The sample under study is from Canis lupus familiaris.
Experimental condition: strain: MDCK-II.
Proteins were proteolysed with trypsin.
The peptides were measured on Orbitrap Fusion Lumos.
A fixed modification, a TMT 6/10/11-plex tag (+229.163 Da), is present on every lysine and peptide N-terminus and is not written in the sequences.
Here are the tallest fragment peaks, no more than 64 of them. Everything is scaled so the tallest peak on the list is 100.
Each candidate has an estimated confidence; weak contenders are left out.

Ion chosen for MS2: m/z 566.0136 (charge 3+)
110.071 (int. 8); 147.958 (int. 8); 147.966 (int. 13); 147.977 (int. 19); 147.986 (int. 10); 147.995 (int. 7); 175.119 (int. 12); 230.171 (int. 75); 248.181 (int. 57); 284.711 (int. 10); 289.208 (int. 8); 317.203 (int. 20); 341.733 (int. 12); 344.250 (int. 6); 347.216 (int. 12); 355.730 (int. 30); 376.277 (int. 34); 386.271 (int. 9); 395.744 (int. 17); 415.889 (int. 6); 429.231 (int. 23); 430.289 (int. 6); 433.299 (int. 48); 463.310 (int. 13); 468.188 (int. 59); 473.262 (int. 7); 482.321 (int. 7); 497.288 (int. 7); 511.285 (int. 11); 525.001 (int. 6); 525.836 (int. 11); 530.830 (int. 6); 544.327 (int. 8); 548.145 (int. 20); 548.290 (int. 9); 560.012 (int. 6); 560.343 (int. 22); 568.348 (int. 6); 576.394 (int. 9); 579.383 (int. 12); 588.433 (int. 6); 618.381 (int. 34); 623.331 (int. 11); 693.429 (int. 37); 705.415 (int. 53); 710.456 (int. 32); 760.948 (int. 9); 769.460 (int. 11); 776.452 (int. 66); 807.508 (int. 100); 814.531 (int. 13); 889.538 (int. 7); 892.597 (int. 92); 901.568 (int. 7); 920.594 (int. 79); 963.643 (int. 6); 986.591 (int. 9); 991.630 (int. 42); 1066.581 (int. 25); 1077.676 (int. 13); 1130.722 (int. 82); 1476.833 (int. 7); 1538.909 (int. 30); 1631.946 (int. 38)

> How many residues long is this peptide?
Its length is 12 residues.

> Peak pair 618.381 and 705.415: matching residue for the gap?
Difference 87.034, in line with serine (S) (residue mass 87.032).

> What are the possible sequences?
1. RPLNPLASGQGK - secure, 99%

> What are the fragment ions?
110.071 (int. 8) unassigned; 147.958 (int. 8) unassigned; 147.966 (int. 13) unassigned; 147.977 (int. 19) unassigned; 147.986 (int. 10) unassigned; 147.995 (int. 7) unassigned; 175.119 (int. 12) unassigned; 230.171 (int. 75) whole tag; 248.181 (int. 57) unassigned; 284.711 (int. 10) unassigned; 289.208 (int. 8) unassigned; 317.203 (int. 20) unassigned; 341.733 (int. 12) unassigned; 344.250 (int. 6) unassigned; 347.216 (int. 12) b4-NH3++; 355.730 (int. 30) b4++; 376.277 (int. 34) y1; 386.271 (int. 9) b1; 395.744 (int. 17) b5-NH3++; 415.889 (int. 6) unassigned; 429.231 (int. 23) unassigned; 430.289 (int. 6) unassigned; 433.299 (int. 48) y2; 463.310 (int. 13) unassigned; 468.188 (int. 59) unassigned; 473.262 (int. 7) unassigned; 482.321 (int. 7) unassigned; 497.288 (int. 7) unassigned; 511.285 (int. 11) unassigned; 525.001 (int. 6) unassigned; 525.836 (int. 11) unassigned; 530.830 (int. 6) b8-H2O++; 544.327 (int. 8) y3-NH3; 548.145 (int. 20) unassigned; 548.290 (int. 9) unassigned; 560.012 (int. 6) p-H2O+++; 560.343 (int. 22) p-NH3+++; 568.348 (int. 6) b9++; 576.394 (int. 9) unassigned; 579.383 (int. 12) b3-NH3; 588.433 (int. 6) unassigned; 618.381 (int. 34) y4; 623.331 (int. 11) unassigned; 693.429 (int. 37) b4-NH3; 705.415 (int. 53) y5; 710.456 (int. 32) b4; 760.948 (int. 9) unassigned; 769.460 (int. 11) unassigned; 776.452 (int. 66) y6; 807.508 (int. 100) b5; 814.531 (int. 13) unassigned; 889.538 (int. 7) y7; 892.597 (int. 92) a6; 901.568 (int. 7) unassigned; 920.594 (int. 79) b6; 963.643 (int. 6) unassigned; 986.591 (int. 9) y8; 991.630 (int. 42) b7; 1066.581 (int. 25) unassigned; 1077.676 (int. 13) unassigned; 1130.722 (int. 82) unassigned; 1476.833 (int. 7) unassigned; 1538.909 (int. 30) unassigned; 1631.946 (int. 38) unassigned